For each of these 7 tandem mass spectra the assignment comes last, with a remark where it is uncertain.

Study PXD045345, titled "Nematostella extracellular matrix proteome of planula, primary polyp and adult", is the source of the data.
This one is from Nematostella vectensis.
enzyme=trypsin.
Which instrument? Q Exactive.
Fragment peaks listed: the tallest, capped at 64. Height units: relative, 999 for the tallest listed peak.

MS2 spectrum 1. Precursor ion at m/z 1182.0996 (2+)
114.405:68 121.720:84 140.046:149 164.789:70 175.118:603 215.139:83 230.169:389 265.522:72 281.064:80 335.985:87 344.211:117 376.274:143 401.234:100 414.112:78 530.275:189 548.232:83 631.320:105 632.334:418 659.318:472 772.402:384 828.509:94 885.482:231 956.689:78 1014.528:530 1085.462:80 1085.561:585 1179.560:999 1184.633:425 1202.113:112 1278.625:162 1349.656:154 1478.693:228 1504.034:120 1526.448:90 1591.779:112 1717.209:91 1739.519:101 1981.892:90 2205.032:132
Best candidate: (tmt)-NGEELLEAVPYATDTIQN(deam)R (prob. 0.90); alternatively (tmt)-NGEELLEAVPYATDTIQ(deam)NR (prob. 0.10)
Too few site-determining ions to place the modification firmly.
Peaks accounted for (first sequence): 175.118 [y1+]; 632.334 [y5+]; 1179.560 [y10+]; 1278.625 [y11+]; 1349.656 [y12+]; 1478.693 [y13+]; 1591.779 [y14+]; 344.211 [b1+]; 401.234 [b2+]; 530.275 [b3+]; 659.318 [b4+]; 772.402 [b5+]; 885.482 [b6+]; 1014.528 [b7+]; 1085.561 [b8+]; 1184.633 [b9+]; 631.320 [a4+]; 215.139 [int. TI]; 548.232 [int. PYATD]; 230.169 [intact tag]

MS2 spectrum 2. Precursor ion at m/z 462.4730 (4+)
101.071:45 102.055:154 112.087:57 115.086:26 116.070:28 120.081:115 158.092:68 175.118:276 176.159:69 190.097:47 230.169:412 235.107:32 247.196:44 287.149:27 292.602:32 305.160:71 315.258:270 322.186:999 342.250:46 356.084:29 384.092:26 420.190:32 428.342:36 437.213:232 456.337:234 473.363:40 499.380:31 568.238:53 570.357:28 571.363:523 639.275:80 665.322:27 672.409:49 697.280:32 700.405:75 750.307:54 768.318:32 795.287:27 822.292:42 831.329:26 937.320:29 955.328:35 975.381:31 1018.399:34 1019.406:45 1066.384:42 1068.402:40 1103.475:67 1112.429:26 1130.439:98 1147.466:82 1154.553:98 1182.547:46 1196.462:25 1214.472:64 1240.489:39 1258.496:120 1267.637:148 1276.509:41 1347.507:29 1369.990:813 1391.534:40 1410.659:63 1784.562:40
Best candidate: no confident match

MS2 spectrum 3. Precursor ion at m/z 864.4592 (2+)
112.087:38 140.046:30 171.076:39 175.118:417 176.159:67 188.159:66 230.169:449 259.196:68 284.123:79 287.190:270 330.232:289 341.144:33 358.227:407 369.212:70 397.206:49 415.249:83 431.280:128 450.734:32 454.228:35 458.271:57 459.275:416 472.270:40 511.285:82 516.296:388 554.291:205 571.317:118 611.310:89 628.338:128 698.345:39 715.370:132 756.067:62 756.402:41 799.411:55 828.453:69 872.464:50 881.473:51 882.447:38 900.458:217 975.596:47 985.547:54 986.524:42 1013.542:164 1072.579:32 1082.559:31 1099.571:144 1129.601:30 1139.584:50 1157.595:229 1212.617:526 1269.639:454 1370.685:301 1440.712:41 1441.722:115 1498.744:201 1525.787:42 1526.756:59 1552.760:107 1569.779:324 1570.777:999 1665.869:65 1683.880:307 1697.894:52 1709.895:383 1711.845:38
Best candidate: (tmt)-GATGP(ox)P(ox)GTISGP(ox)P(ox)GIR (prob. 0.75)
Peaks accounted for: 175.118 [y1+]; 458.271 [y4+]; 571.317 [y5+]; 628.338 [y6+]; 715.370 [y7+]; 828.453 [y8+]; 986.524 [y10+]; 1099.571 [y11+]; 1212.617 [y12+]; 1269.639 [y13+]; 1370.685 [y14+]; 1441.722 [y15+]; 287.190 [b1+]; 358.227 [b2+]; 459.275 [b3+]; 516.296 [b4+]; 799.411 [b7+]; 900.458 [b8+]; 1013.542 [b9+]; 1157.595 [b11+]; 1440.712 [b14+]; 554.291 [y5-NH3+]; 611.310 [y6-NH3+]; 698.345 [y7-NH3+]; 882.447 [b8-H2O+]; 1082.559 [b10-H2O+]; 1139.584 [b11-H2O+]; 259.196 [a1+]; 330.232 [a2+]; 431.280 [a3+]; 872.464 [a8+]; 985.547 [a9+]; 1129.601 [a11+]; 171.076 [int. GP(ox)]; 284.123 [int. GP(ox)P(ox)]; 341.144 [int. GP(ox)P(ox)G]; 397.206 [int. P(ox)P(ox)GI]; 112.087 [imm(R-NH3)]; 230.169 [intact tag]

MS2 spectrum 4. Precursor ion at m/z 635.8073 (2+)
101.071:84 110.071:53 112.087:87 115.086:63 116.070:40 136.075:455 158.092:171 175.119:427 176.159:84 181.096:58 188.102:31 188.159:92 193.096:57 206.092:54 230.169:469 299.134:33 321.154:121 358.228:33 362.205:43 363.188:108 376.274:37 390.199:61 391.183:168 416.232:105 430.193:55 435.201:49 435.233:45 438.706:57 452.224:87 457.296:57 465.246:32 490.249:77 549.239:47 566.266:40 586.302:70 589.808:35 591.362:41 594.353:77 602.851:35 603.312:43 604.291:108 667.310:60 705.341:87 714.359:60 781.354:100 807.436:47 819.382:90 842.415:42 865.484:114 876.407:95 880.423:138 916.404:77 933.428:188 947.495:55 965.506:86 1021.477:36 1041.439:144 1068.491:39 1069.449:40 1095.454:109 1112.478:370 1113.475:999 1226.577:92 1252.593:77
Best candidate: unknown

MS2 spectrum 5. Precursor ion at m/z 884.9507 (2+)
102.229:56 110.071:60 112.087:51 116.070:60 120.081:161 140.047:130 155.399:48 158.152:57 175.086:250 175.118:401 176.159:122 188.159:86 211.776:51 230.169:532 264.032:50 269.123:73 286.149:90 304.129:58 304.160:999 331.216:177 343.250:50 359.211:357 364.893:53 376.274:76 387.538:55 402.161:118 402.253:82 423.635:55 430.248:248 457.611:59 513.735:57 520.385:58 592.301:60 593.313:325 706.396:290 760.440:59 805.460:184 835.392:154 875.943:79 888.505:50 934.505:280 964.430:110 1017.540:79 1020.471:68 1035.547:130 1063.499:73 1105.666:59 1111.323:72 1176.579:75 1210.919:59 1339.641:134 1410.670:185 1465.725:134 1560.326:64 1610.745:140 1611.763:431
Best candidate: (tmt)-EAYIVETW(ox)IDER (prob. 0.75)
Peaks accounted for: 175.118 [y1+]; 304.160 [y2+]; 835.392 [y6+]; 964.430 [y7+]; 1063.499 [y8+]; 1176.579 [y9+]; 1339.641 [y10+]; 1410.670 [y11+]; 359.211 [b1+]; 430.248 [b2+]; 593.313 [b3+]; 706.396 [b4+]; 805.460 [b5+]; 934.505 [b6+]; 1035.547 [b7+]; 1465.725 [b10+]; 286.149 [y2-H2O+]; 402.161 [y3-NH3+]; 1017.540 [b7-H2O+]; 331.216 [a1+]; 402.253 [a2+]; 875.943 [precursor-H2O++]; 304.129 [int. TW(ox)]; 112.087 [imm(R-NH3)]; 230.169 [intact tag]

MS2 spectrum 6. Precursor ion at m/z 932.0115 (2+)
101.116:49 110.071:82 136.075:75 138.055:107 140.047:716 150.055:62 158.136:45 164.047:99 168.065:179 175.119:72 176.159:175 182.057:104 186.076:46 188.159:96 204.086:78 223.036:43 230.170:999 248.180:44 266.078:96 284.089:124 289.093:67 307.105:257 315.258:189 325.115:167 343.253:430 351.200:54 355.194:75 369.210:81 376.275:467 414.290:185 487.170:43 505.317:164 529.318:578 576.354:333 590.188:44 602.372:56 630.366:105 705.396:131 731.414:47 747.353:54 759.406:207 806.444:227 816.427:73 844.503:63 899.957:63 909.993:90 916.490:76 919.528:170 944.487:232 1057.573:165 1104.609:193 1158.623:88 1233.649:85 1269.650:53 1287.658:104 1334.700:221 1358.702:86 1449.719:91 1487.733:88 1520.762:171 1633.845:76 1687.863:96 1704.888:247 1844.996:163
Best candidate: (tmt)-LADTQ(deam)GQLTEAEK(tmt) (prob. 0.99)
Peaks accounted for: 376.275 [y1+]; 505.317 [y2+]; 576.354 [y3+]; 705.396 [y4+]; 806.444 [y5+]; 919.528 [y6+]; 1104.609 [y8+]; 1233.649 [y9+]; 1334.700 [y10+]; 1449.719 [y11+]; 1520.762 [y12+]; 343.253 [b1+]; 414.290 [b2+]; 529.318 [b3+]; 630.366 [b4+]; 759.406 [b5+]; 816.427 [b6+]; 944.487 [b7+]; 1057.573 [b8+]; 1158.623 [b9+]; 1287.658 [b10+]; 1358.702 [b11+]; 1487.733 [b12+]; 1269.650 [b10-H2O+]; 315.258 [a1+]; 602.372 [a4+]; 731.414 [a5+]; 916.490 [a7+]; 230.170 [intact tag]

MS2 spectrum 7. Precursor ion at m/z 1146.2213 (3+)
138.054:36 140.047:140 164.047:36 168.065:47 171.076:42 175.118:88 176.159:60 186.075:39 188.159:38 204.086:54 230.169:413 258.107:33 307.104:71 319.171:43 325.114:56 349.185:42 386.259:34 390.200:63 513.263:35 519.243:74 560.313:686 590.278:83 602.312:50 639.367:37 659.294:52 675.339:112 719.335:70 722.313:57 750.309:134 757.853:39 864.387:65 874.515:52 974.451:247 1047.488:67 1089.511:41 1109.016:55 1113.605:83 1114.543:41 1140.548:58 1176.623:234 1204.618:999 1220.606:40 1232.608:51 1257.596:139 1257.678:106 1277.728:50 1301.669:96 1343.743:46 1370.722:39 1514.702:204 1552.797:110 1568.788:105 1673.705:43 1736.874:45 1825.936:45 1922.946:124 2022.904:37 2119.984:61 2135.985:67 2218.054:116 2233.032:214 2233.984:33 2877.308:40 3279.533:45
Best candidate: (tmt)-C(cam)EAC(cam)PK(tmt)PPP(ox)GPAGEP(ox)GSP(ox)GLP(ox)GEDGAIGSR (prob. 0.65); alternatively (tmt)-C(cam)EAC(cam)PK(tmt)PP(ox)PGPAGEP(ox)GSP(ox)GLP(ox)GEDGAIGSR (prob. 0.05)
Too few site-determining ions to place the modification firmly.
Peaks accounted for (first sequence): 175.118 [y1+]; 319.171 [y3+]; 560.313 [y6+]; 675.339 [y7+]; 974.451 [y10+]; 1257.596 [y13+]; 1514.702 [y16+]; 757.853 [y16++]; 2135.985 [y23+]; 2233.032 [y24+]; 390.200 [b1+]; 519.243 [b2+]; 590.278 [b3+]; 750.309 [b4+]; 1204.618 [b6+]; 1301.669 [b7+]; 1568.788 [b10+]; 1736.874 [b12+]; 1922.946 [b14+]; 722.313 [a4+]; 1176.623 [a6+]; 1140.548 [precursor-NH3+++]; 171.076 [int. P(ox)G]; 258.107 [int. AGE]; 230.169 [intact tag]